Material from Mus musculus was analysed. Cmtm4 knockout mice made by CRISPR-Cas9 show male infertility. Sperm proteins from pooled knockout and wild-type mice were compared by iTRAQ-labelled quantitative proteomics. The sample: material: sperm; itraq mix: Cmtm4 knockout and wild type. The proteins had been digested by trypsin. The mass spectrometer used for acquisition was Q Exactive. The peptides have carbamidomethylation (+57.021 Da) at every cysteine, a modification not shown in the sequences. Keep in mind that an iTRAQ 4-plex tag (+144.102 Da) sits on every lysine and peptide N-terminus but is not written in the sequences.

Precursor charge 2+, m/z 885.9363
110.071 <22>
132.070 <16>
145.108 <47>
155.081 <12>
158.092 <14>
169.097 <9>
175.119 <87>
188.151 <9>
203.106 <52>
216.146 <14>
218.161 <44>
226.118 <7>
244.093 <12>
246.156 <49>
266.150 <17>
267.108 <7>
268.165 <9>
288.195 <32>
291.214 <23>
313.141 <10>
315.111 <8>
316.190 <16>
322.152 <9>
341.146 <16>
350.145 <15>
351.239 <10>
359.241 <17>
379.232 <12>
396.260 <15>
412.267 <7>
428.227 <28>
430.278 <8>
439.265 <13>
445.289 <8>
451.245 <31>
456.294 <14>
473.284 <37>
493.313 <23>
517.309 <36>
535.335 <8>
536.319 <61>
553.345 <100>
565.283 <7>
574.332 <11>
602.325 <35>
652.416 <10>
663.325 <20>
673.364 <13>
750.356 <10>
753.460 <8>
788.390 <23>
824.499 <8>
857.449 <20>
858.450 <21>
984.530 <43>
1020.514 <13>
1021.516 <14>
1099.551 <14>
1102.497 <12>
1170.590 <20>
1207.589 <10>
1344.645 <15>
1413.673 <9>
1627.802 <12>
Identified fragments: 175.119 y1 +R; 517.309 y4 +LQT; 857.449 y7 +PQD; 1020.514 y8 +Y; 216.146 b1 +A; 428.227 b3 +PD; 565.283 b4 +H; 158.092 y1-NH3; 663.325 y10-H2O^2; 188.151 a1; 341.146 int. PQD; 350.145 int. PDH; 110.071 imm(H); 145.108 tag ion; 858.450 y7 iso1; 1021.516 y8 iso1
Match: APDHWYPQDLQTR (99%)
Monoisotopic mass: 1769.8607 Da; Precursor mass error: -1.5 ppm; Backbone bonds with an ion: 7 of 12; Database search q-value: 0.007; Observed mass: 1769.858 Da